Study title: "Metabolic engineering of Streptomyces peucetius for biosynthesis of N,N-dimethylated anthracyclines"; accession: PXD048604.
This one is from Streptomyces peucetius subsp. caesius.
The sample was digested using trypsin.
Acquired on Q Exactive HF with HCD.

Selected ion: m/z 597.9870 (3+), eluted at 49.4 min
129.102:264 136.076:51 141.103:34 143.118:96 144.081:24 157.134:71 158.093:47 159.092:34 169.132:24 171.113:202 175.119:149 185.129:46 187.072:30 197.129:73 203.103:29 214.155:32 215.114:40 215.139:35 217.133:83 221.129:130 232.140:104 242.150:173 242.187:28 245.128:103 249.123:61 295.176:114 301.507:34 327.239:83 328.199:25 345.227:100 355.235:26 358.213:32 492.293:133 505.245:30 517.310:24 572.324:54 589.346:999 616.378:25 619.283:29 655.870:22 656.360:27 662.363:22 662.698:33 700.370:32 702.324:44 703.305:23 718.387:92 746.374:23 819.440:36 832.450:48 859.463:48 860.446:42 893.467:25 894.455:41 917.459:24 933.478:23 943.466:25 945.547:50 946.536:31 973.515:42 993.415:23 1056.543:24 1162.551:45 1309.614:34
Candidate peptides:
1) LGAIKFGGDNTEPFLGR [99%]
Modified residues: none
Chemical formula: C81H126N22O24
Precursor mass error: +4.3 ppm
Share of listed intensity explained: 69%
Bond coverage: 13 of 16
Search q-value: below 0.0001
Protein: ATP-dependent zinc metalloprotease FtsH (ftsH, A0ABY6I9C2)
Species: Streptomyces peucetius
Measured neutral mass: 1790.939 Da
Stretches of unproven order: L1-G2, G7-D9
Ion assignments:
129.102 264 none
136.076 51 none
141.103 34 none
143.118 96 a2+
144.081 24 none
157.134 71 int(AI-CO)
158.093 47 y1-NH3+
159.092 34 none
169.132 24 none
171.113 202 b2+
175.119 149 y1+
185.129 46 int(AI)
187.072 30 none
197.129 73 none
203.103 29 none
214.155 32 a3+
215.114 40 y2-NH3+
215.139 35 none
217.133 83 int(PF-CO)
221.129 130 none
232.140 104 y2+
242.150 173 b3+
242.187 28 int(IK)
245.128 103 int(PF)
249.123 61 none
295.176 114 y5++
301.507 34 none
327.239 83 a4+
328.199 25 y3-NH3+
345.227 100 y3+
355.235 26 b4+
358.213 32 int(PFL)
492.293 133 y4+
505.245 30 none
517.310 24 none
572.324 54 y5-NH3+
589.346 999 y5+
616.378 25 none
619.283 29 none
655.870 22 none
656.360 27 none
662.363 22 none
662.698 33 none
700.370 32 y6-H2O+
702.324 44 none
703.305 23 none
718.387 92 y6+
746.374 23 none
819.440 36 y7+
832.450 48 none
859.463 48 b9+
860.446 42 none
893.467 25 none
894.455 41 none
917.459 24 none
933.478 23 y8+
943.466 25 none
945.547 50 none
946.536 31 none
973.515 42 b10+
993.415 23 none
1056.543 24 b11-H2O+
1162.551 45 y11+
1309.614 34 y12+